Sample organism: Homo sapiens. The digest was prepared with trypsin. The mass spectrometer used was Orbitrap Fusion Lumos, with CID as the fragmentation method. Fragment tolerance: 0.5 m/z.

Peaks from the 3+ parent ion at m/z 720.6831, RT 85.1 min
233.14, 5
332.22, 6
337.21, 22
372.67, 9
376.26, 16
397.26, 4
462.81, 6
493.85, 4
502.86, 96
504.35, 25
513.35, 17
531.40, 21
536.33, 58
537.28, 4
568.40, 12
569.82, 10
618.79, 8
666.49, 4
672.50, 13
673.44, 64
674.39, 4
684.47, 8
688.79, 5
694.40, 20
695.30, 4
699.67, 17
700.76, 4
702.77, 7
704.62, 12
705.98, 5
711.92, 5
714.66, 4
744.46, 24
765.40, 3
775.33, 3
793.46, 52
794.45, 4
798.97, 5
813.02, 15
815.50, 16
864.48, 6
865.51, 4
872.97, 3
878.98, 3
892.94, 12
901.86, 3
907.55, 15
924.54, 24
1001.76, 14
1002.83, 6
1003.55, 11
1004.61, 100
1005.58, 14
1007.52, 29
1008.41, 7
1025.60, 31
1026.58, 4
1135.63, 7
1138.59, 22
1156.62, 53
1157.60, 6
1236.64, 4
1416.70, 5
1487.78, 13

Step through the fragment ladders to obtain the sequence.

Precursor m/z 720.6831, charge 3+, neutral mass 2159.027 Da.

y series, read from the C-terminus, beginning at water plus a proton (19.018):
y1 376.26: +357.24 = K(+229.16)
y2 536.33: +160.07 = C(+57.02)
y3 673.44: +137.11 = H
y4 744.46: +71.02 = A
y5 907.55: +163.09 = Y
y6 1004.61: +97.06 = P
y7 1135.63: +131.02 = M
y8 1236.64: +101.01 = T
Whole peptide (MH+) minus the last y ion: 923.39 = an unassigned stretch

b ladder, read from the N-terminal end, beginning with a proton (1.007):
b ion 531.40: +530.39 = a gap that could be D + W, after taking off the terminal +229.16
b ion 694.40: +163.00 = Y
b ion 793.46: +99.06 = V
b ion 924.54: +131.08 = M
b ion 1025.60: +101.06 = T
b ion 1156.62: +131.02 = M
b ion 1416.70: +260.08 = a gap that could be E + M, or F + L/I, or L/I + M(+15.99), or P + Y
b ion 1487.78: +71.08 = A
The gap from the last b ion to the whole peptide (MH+, less water) is 654.24, which corresponds to an unassigned stretch

Reading, N- to C-terminus: <gap 530.39>YVMTMPYAHC(+57.02)K(+229.16) (unresolved stretches are given as masses).

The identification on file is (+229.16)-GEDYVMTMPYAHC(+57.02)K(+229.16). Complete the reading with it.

530.39: (+229.16)-GED, 530.254 by calculation
The whole peptide comes to 2159.026 Da, against 2159.027 measured.

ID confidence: 99%
Fragment assignments: y(6) (1004.61), y(6)++ (502.86), y(3) (673.44), y(2) (536.33), b(8) (1156.62), b(5) (793.46), b(7) (1025.60), b(7)-H2O (1007.52), b(7)-H2O++ (504.35), y(4) (744.46), b(6) (924.54), b(8)-H2O (1138.59), y(3)++ (337.21), b(3) (531.40), b(4) (694.40), b(3)-H2O or b(7)++ (513.35), y(1) (376.26), y(11)++ (815.50), y(5) (907.55), b(12)++ (813.02), y(6) iso1 (1005.58), b(11) (1487.78), b(13)++ (892.94), y(7)++ (568.40), b(8)-H2O++ (569.82), y(9)++ (684.47), y(7) (1135.63), b(7)-H2O iso1 (1008.41), b(8) iso1 (1157.60), b(10) (1416.70), b(5) iso1 (794.45), y(3) iso1 (674.39), b(7) iso1 (1026.58), a(4) (666.49), y(8) (1236.64), b(4) iso1 (695.30), y(2) iso1 (537.28), y(12)++ (872.97)